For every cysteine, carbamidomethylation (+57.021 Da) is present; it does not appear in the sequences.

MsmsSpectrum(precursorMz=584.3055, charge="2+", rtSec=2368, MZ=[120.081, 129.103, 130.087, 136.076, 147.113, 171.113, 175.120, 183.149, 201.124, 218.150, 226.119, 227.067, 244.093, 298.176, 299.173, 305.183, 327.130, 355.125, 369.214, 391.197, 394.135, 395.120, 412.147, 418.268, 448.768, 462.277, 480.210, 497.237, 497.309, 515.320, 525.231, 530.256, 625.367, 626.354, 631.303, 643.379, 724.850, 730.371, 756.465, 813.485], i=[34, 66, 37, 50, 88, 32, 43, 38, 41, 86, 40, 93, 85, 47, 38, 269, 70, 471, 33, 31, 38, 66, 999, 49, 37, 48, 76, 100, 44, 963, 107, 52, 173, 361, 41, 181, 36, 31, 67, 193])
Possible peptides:
1. [-17.0265]-QDQGLQPLSAK | 99%
PTMs: cyclisation to pyroglutamate on the N-terminus; Formula: C50H82N14O18; Calculated monoisotopic mass: 1166.5932 Da; Precursor mass error: +2.8 ppm; Share of listed intensity explained: 90%; Bonds covered: 9 of 10; From protein: Protocadherin-12 (PCDH12, Q9NPG4); Location: 433-443; Species: Homo sapiens; Residues whose order the peaks leave open: Q1-D2
Annotated peaks:
129.103 y1-H2O
130.087 y1-NH3
147.113 y1
171.113 internal GL
201.124 y2-NH3
218.150 y2
226.119 internal QP
227.067 b2
244.093 internal DQ
298.176 internal PLS
299.173 internal QGL
305.183 y3
327.130 a3
355.125 b3
369.214 internal PLSA
394.135 b4-H2O
395.120 b4-NH3
412.147 b4
418.268 y4
497.237 a5
497.309 y5-H2O
515.320 y5
525.231 b5
625.367 y6-H2O
626.354 y6-NH3
643.379 y6
756.465 y7
813.485 y8

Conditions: Material from Homo sapiens was analysed. Ion dissociation was performed by HCD.